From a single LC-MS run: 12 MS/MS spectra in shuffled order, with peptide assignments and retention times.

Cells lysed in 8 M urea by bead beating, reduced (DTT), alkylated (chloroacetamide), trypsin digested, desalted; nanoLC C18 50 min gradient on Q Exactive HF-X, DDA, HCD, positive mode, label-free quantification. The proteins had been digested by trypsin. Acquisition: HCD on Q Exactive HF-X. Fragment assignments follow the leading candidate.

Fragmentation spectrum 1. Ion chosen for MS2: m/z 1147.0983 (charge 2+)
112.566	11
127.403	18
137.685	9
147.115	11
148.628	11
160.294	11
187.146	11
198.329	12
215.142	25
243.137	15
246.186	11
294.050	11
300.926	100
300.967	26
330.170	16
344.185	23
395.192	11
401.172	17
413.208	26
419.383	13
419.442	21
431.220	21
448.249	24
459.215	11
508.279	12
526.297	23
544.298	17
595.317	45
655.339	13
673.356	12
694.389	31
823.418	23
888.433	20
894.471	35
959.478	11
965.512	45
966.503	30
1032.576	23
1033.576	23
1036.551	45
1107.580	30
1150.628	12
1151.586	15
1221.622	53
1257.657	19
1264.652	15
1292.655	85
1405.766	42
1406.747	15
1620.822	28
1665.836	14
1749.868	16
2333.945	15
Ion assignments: 1292.655 is y13, 1221.622 is y12, 965.512 is y9, 595.317 is y5, 1036.551 is y10, 1405.766 is y14, 894.471 is y8, 694.389 is y6, 1107.580 is y11, 966.503 is y19-H2O++, 1620.822 is y16, 413.208 is b4-H2O, 215.142 is b2, 448.249 is y4, 526.297 is b5-H2O, 823.418 is y7, 344.185 is b3, 431.220 is b4, 888.433 is b8, 1257.657 is b12, 544.298 is b5, 1749.868 is y17, 330.170 is int(LES), 243.137 is int(LE), 655.339 is b6-H2O, 673.356 is b6, 187.146 is a2, 147.115 is y1, 246.186 is y2, 459.215 is int(ESLE)
ID: TLESLESQLANAAAAEVFSDVK
Match probability: 99%
Other possibilities: none in contention
Eluted at 67.6 min

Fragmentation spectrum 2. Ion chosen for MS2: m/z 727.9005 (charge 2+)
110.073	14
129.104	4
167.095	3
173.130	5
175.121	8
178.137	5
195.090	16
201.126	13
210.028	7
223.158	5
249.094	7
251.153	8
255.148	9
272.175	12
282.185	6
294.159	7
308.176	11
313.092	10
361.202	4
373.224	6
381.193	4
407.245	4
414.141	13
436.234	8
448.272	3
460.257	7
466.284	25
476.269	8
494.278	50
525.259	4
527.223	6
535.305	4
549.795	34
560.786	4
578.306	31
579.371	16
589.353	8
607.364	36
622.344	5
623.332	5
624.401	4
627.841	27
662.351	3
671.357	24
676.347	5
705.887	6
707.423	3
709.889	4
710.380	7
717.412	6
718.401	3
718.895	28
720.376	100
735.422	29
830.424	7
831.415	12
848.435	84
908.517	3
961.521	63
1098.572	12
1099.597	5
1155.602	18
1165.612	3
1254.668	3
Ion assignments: 720.376 is y6, 848.435 is y7, 961.521 is y8, 494.278 is b5, 607.364 is b6, 549.795 is y9++, 578.306 is y10++, 735.422 is b7, 718.895 is precursor-H2O++, 627.841 is y11++, 466.284 is a5, 671.357 is y12++, 1155.602 is y10, 195.090 is int(GH), 579.371 is a6, 110.073 is H immonium, 201.126 is b2, 272.175 is y2, 831.415 is y7-NH3, 1098.572 is y9, 308.176 is int(GHI), 255.148 is y2-NH3, 436.234 is int(GHIQ), 251.153 is int(HI), 589.353 is b6-H2O, 476.269 is b5-H2O, 175.121 is y1, 830.424 is y7-H2O, 460.257 is y4, 294.159 is int(VGH), 717.412 is b7-H2O, 282.185 is b3-H2O, 373.224 is y3, 223.158 is int(HI-CO), 173.130 is a2, 407.245 is int(VGHI), 381.193 is int(SVGH), 662.351 is y12-H2O++, 1165.612 is b11-H2O, 1254.668 is y11, 718.401 is b7-NH3, 167.095 is int(GH-CO)
ID: LSVGHIQPYSTPR
Match probability: 99%
Other possibilities: none in contention
Eluted at 38.8 min

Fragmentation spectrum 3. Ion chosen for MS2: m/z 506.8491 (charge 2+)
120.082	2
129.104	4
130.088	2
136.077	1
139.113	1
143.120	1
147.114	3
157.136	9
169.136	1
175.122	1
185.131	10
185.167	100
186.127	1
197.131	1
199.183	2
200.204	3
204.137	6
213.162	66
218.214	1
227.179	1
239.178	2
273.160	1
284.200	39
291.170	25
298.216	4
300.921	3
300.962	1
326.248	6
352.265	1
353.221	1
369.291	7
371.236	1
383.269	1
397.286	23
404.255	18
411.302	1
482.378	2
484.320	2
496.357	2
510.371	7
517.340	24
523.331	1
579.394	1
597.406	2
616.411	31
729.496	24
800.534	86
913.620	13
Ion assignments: 185.167 is a2, 800.534 is y8, 213.162 is b2, 284.200 is b3, 616.411 is y6, 291.170 is y3, 517.340 is y5, 729.496 is y7, 397.286 is b4, 404.255 is y4, 913.620 is y9, 185.131 is int(LA), 157.136 is int(LA-CO), 369.291 is a4, 204.137 is y2, 326.248 is int(LVL), 298.216 is int(LAL), 129.104 is y1-H2O, 147.114 is y1, 199.183 is int(LI-CO), 130.088 is y1-NH3, 496.357 is b5, 273.160 is y3-H2O, 371.236 is int(LISG), 186.127 is y2-H2O, 227.179 is int(LI)
ID: VLALVLISGK
Match probability: 99%
Other possibilities: none in contention
Eluted at 57.2 min

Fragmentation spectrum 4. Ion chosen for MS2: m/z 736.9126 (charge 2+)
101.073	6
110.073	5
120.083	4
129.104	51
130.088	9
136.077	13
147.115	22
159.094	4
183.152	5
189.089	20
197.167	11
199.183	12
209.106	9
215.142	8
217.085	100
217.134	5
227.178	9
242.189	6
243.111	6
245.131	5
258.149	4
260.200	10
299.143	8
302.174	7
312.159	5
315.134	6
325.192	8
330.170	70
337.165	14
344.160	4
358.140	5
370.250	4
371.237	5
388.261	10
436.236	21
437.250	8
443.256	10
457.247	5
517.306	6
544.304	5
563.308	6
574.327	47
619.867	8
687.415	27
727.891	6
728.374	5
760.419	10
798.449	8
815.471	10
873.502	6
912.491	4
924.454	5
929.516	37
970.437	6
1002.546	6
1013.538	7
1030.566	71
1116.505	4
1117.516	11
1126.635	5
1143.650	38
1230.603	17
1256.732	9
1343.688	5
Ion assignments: 217.085 is b2, 1030.566 is y9, 330.170 is b3, 129.104 is y1-H2O, 574.327 is y5, 1143.650 is y10, 929.516 is y8, 687.415 is y6, 147.115 is y1, 189.089 is a2, 199.183 is int(IL-CO), 443.256 is b4, 815.471 is y7, 388.261 is y3, 260.200 is y2, 227.178 is int(IL), 1256.732 is y11, 130.088 is y1-NH3, 798.449 is y7-NH3, 215.142 is int(LT), 619.867 is y11-H2O++, 302.174 is a3, 1013.538 is y9-NH3, 517.306 is y4, 242.189 is y2-H2O, 101.073 is Q immonium, 243.111 is int(NQ), 315.134 is int(GEQ), 371.237 is y3-NH3, 457.247 is int(LTNQ), 544.304 is b5, 312.159 is b3-H2O, 344.160 is int(TNQ), 912.491 is y8-NH3, 370.250 is y3-H2O
ID: SEILTNQIGEQLK
Match probability: 99%
Other possibilities: none in contention
Eluted at 46.4 min

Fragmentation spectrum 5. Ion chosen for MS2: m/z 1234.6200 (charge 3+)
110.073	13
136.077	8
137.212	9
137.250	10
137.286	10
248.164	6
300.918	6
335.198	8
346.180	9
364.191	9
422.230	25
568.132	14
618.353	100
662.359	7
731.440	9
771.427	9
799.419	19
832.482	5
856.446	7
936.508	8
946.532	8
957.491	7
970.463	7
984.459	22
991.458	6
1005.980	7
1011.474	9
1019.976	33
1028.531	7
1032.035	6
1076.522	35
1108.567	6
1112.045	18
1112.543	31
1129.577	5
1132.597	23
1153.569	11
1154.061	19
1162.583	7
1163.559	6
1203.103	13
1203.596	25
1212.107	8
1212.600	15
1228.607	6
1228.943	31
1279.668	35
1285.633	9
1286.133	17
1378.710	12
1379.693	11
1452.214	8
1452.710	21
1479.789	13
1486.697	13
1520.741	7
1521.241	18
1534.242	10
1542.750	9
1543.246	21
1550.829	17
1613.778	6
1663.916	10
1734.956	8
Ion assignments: 618.353 is y6, 1076.522 is b22++, 1279.668 is y12, 1019.976 is b21++, 1112.543 is b11-NH3, 1228.943 is precursor-NH3+++, 422.230 is y4, 1203.596 is b25-NH3++, 1132.597 is y11, 984.459 is b20++, 1452.710 is y30++ isotope, 1543.246 is b31++ isotope, 799.419 is b7, 1154.061 is b24-NH3++, 1112.045 is b23++, 1521.241 is y31++ isotope, 1550.829 is y15, 1286.133 is b26++ isotope, 1212.600 is b25++ isotope, 1479.789 is y14, 1486.697 is b15, 1203.103 is b25-H2O++, 110.073 is H immonium, 1153.569 is b24-H2O++, 1663.916 is y16, 1534.242 is b31-NH3++, 346.180 is b3-H2O, 1011.474 is b21-NH3++, 1542.750 is b31++, 771.427 is a7, 731.440 is y7, 1285.633 is b26++, 364.191 is b3, 335.198 is y3, 1212.107 is b25++, 1452.214 is y30++, 946.532 is y9, 936.508 is y18++, 136.077 is Y immonium, 1734.956 is y17, 1520.741 is y31++, 957.491 is b9, 856.446 is b8, 1028.531 is b10, 662.359 is b6, 1108.567 is y22++, 1228.607 is precursor-H2O+++, 248.164 is y2, 1129.577 is b11, 832.482 is y8
ID: ISYINAHGTATGANDSGEAHAIATVFGENTLPVSSTK
Match probability: 99%
Other possibilities: none in contention
Eluted at 52.3 min

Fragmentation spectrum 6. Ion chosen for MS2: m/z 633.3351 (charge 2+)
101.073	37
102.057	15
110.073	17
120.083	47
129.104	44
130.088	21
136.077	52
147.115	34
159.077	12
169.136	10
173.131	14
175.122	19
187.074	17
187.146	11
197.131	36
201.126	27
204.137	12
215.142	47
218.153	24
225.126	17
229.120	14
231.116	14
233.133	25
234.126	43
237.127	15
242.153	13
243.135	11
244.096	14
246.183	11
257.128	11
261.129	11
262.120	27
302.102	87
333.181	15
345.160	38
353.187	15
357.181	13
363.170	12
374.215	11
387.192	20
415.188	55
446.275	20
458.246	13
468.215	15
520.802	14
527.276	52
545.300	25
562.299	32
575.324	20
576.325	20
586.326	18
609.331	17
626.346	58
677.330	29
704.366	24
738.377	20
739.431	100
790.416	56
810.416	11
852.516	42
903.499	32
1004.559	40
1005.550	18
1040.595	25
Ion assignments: 790.416 is y7, 120.083 is F immonium, 234.126 is a2, 1004.559 is y9, 345.160 is b3-H2O, 101.073 is Q immonium, 562.299 is y5, 903.499 is y8, 677.330 is y6, 262.120 is b2, 704.366 is b6, 387.192 is y7-NH3++, 175.122 is y1, 458.246 is b4-H2O, 363.170 is b3, 374.215 is y3
ID: NFTIIDTSAQR
Match probability: 99%
Other possibilities: none in contention
Eluted at 45.3 min

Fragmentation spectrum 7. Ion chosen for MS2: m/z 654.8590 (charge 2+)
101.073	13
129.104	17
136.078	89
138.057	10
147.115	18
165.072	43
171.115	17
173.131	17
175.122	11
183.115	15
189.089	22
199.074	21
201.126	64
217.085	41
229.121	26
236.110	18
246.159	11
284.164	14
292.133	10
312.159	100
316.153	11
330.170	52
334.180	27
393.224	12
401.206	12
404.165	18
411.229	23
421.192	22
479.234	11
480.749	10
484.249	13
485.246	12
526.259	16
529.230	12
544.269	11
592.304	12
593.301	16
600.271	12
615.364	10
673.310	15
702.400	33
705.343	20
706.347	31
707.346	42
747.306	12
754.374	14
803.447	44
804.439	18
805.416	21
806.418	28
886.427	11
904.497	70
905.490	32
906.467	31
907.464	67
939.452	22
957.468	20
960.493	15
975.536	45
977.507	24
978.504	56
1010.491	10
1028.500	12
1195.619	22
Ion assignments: 136.078 is Y immonium, 904.497 is y8, 975.536 is y9, 803.447 is y7, 702.400 is y6, 334.180 is b3, 1195.619 is y11, 171.115 is b2, 101.073 is Q immonium, 393.224 is y7-H2O++, 246.159 is y2, 175.122 is y1, 292.133 is int(GYA), 615.364 is y5
ID: IGYATTSQQIAR
Match probability: 99%
Other possibilities: none in contention
Eluted at 35.3 min

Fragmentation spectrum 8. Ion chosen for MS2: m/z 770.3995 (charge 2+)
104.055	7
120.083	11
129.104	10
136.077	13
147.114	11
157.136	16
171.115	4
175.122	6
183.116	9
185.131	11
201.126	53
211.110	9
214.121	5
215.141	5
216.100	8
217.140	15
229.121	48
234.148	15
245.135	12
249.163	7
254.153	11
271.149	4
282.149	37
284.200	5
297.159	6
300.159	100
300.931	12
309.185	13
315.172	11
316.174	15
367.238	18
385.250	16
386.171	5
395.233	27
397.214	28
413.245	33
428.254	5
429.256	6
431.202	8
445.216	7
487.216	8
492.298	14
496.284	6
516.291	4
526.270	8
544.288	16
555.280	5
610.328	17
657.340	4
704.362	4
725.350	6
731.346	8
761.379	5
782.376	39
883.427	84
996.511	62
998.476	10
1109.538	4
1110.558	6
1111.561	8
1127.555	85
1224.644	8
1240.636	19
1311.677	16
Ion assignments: 300.159 is b3, 1127.555 is y10, 883.427 is y8, 996.511 is y9, 201.126 is a2, 229.121 is b2, 782.376 is y7, 282.149 is b3-H2O, 413.245 is b4, 397.214 is y3, 395.233 is b4-H2O, 1240.636 is y11, 610.328 is y5, 157.136 is int(AI-CO), 1311.677 is y12, 385.250 is a4, 544.288 is b5, 217.140 is int(IM-CO), 234.148 is y2, 316.174 is int(AIM), 136.077 is Y immonium, 245.135 is int(IM), 147.114 is y1, 185.131 is int(AI), 129.104 is y1-H2O, 211.110 is b2-H2O, 104.055 is M immonium, 496.284 is y4, 725.350 is y6, 429.256 is int(AIMI), 284.200 is int(VAI), 214.121 is int(NV), 386.171 is int(GDNV), 215.141 is int(IT), 555.280 is y10-H2O++, 1109.538 is y10-H2O, 171.115 is int(VA), 516.291 is a5
ID: EVAIMITGDNVYSK
Match probability: 99%
Other possibilities: none in contention
Eluted at 49.2 min

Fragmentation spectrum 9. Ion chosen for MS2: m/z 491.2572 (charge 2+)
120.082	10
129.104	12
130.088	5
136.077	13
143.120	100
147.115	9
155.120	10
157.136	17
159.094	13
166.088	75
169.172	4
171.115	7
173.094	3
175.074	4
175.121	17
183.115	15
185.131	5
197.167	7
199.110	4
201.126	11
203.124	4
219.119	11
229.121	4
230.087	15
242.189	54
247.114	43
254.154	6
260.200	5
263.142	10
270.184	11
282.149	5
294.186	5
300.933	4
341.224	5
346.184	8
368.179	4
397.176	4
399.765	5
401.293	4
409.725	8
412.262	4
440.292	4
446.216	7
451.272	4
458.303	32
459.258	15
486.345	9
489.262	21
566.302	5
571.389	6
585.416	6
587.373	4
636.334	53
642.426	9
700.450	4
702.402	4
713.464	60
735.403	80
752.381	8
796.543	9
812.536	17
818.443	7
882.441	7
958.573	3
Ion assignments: 735.403 is y6, 636.334 is y5, 247.114 is b2, 489.262 is y4, 175.121 is y1, 183.115 is b2-CH4SO, 459.258 is precursor-CH4SO++, 159.094 is W immonium, 219.119 is a2, 120.082 is F immonium, 346.184 is b3, 818.443 is y7-CH4SO, 882.441 is y7
ID: VM(+15.99)VFGWAR
Match probability: 99%
Other possibilities: none in contention
Eluted at 49.8 min

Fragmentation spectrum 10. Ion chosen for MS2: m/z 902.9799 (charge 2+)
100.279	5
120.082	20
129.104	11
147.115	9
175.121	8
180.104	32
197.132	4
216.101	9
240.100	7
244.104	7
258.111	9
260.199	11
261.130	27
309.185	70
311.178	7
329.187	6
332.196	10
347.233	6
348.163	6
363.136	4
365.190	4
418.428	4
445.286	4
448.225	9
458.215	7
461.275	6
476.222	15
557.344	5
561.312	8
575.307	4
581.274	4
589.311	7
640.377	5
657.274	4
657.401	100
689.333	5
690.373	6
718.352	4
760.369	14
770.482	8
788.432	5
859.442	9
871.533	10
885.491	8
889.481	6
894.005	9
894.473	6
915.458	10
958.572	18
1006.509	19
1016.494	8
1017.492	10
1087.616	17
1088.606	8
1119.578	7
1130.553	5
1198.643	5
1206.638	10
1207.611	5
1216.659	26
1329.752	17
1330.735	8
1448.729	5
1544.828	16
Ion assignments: 657.401 is y6, 261.130 is b2, 1216.659 is y11, 958.572 is y9, 1087.616 is y10, 1329.752 is y12, 1544.828 is y14, 476.222 is b4, 260.199 is y2, 129.104 is y1-H2O, 871.533 is y8, 216.101 is int(SQ), 147.115 is y1, 770.482 is y7, 589.311 is b5, 311.178 is int(PVN), 458.215 is b4-H2O, 348.163 is b3, 329.187 is int(SQL), 461.275 is y4, 894.473 is precursor-NH3++, 347.233 is y3, 1130.553 is b10-H2O, 1198.643 is y11-H2O, 640.377 is y6-NH3, 363.136 is int(M(+15.99)SQ), 197.132 is b2-CH4SO, 718.352 is b6
ID: LM(+15.99)SQLEESTIPVNSLK
Match probability: 99%
Other possibilities: none in contention
Likely interfering peptide: KGFDINITPQDEADLK (2+), giving 448.225 is b4, 561.312 is b5, 575.307 is y5, 915.458 is y8
Eluted at 47.7 min

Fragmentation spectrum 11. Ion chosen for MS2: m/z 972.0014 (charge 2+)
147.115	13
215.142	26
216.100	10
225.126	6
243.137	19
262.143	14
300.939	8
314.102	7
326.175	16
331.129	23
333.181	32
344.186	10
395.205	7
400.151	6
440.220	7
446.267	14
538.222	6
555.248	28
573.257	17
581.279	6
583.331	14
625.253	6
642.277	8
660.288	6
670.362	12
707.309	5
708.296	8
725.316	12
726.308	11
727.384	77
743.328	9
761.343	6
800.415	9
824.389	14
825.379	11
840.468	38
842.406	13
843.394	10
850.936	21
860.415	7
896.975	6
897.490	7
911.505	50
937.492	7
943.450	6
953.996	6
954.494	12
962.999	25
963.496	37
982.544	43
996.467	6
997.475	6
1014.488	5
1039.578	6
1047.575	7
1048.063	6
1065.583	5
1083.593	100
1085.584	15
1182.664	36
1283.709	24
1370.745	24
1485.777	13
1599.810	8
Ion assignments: 1083.593 is y11, 727.384 is y7, 911.505 is y9, 982.544 is y10, 840.468 is y8, 963.496 is precursor-NH3++, 1182.664 is y12, 333.181 is y3, 555.248 is b5-H2O, 215.142 is a2, 962.999 is precursor-H2O++, 1283.709 is y13, 1370.745 is y14, 331.129 is int(TND), 850.936 is y17++, 243.137 is b2, 573.257 is b5, 326.175 is b3-H2O, 583.331 is y5, 446.267 is y4, 262.143 is y2, 147.115 is y1, 842.406 is b8-H2O, 1485.777 is y15, 670.362 is y6, 216.100 is int(TN), 344.186 is b3, 800.415 is y16++, 743.328 is b7-H2O, 642.277 is b6-H2O, 1599.810 is y16, 440.220 is b4-H2O, 860.415 is b8, 225.126 is b2-H2O, 761.343 is b7, 660.288 is b6, 943.450 is b9-H2O, 1065.583 is y11-H2O, 1014.488 is b10-H2O
ID: ELTNDSTVTAAIGSHIADK
Match probability: 99%
Other possibilities: none in contention
Eluted at 45.1 min

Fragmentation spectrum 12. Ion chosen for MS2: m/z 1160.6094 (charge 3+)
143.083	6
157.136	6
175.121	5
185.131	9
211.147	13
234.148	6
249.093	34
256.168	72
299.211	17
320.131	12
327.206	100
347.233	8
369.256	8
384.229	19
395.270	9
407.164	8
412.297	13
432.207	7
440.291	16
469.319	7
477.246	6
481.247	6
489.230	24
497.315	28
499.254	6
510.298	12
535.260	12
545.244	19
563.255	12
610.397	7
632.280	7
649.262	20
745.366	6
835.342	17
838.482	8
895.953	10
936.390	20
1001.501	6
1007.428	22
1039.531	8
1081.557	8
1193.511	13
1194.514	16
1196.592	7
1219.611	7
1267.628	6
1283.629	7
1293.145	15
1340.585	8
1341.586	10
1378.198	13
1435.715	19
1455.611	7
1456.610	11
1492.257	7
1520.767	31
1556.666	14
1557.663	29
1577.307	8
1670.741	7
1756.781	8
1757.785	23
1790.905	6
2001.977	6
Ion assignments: 327.206 is b4, 256.168 is b3, 1520.767 is y28++, 497.315 is b6, 1435.715 is y26++, 299.211 is a4, 440.291 is b5, 1293.145 is y23++, 1378.198 is y25++, 412.297 is a5, 535.260 is int(PNPPE), 510.298 is y4, 895.953 is y16++, 185.131 is int(AL), 838.482 is y7, 347.233 is y3, 1081.557 is y9, 369.256 is int(ALAI), 1577.307 is y29++, 469.319 is a6, 1219.611 is y22++, 1196.592 is y10, 610.397 is b7, 1492.257 is y27++, 1283.629 is y11, 1790.905 is y16, 234.148 is y2, 157.136 is int(AL-CO), 1001.501 is y18++, 143.083 is b2
ID: AALAIGIDGIFAEVHPNPPEAISDQDSQLYLSK
Match probability: 99%
Other possibilities: none in contention
Eluted at 61.9 min